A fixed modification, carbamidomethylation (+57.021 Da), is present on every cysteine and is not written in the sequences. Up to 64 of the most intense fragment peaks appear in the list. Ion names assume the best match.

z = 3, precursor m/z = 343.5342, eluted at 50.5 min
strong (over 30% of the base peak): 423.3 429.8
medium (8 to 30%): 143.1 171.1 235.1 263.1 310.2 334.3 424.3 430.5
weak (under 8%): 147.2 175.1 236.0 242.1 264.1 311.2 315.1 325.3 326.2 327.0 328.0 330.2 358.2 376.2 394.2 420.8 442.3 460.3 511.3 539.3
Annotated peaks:
y7^2	394.2
y8^2	429.8
b2	171.1
y8-H2O^2	420.8
a2	143.1
Ranking: {"GIAGTVFVHK": "98%"}
Formula: C48H77N13O12; Precursor mass error: -0.7 ppm; Neutral mass: 1027.581 Da

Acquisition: Sample: Thermaerobacillus caldiproteolyticus. Proteins were proteolysed with trypsin. Acquisition: CID on LTQ Orbitrap Elite. Fragment masses are of low resolution, good to about 0.5 m/z.